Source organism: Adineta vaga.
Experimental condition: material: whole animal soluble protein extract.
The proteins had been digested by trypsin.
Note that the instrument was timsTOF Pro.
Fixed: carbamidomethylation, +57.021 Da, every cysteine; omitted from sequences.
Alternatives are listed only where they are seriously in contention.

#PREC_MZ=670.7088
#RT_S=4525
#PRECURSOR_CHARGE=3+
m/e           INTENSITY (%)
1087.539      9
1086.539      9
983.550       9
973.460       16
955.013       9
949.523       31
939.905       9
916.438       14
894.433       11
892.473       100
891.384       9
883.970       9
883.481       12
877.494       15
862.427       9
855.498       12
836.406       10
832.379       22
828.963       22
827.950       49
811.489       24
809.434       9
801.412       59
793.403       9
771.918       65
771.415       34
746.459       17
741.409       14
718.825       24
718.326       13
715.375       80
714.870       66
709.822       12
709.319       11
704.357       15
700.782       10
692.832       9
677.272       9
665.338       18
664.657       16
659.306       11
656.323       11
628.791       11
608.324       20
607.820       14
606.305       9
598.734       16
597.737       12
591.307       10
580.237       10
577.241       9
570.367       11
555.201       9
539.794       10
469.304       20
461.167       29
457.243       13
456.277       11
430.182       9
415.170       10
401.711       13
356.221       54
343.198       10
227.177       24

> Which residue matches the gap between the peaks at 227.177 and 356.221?
The step is 129.044; glutamate (E) has residue mass 129.043 and matches it.

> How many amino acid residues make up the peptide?
Number of residues: 19.

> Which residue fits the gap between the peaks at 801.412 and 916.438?
Peak-to-peak difference 115.026; matches aspartate (D), residue mass 115.027.

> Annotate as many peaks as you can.
mz,ion
704.357,y7
801.412,y8 +P
916.438,y9 +D
973.460,y10 +G
1086.539,y11 +L
607.820,y12²⁺ +K
665.338,y13²⁺ +D
714.870,y14²⁺ +V
771.415,y15²⁺ +I
827.950,y16²⁺ +L
892.473,y17²⁺ +E
227.177,b2 +LL
356.221,b3 +E
469.304,b4 +L
656.323,y13-H2O²⁺
883.481,y17-H2O²⁺
883.970,y17-NH3²⁺
343.198,internal VDK
608.324,y12²⁺ 13C
715.375,y14²⁺ 13C
1087.539,y11 13C

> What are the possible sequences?
LLELIVDKLGDPDSNVAAK 0.99

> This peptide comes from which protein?
Uncharacterized protein (JYZ213_LOCUS17497, A0A818UNS8, Adineta steineri), residues 213 to 231; it is shared, with other genes numbering 4.

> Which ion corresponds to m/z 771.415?
The signal at m/z 771.415 corresponds to y15²⁺, namely the last 15 residues (IVDKLGDPDSNVAAK), charge 2+.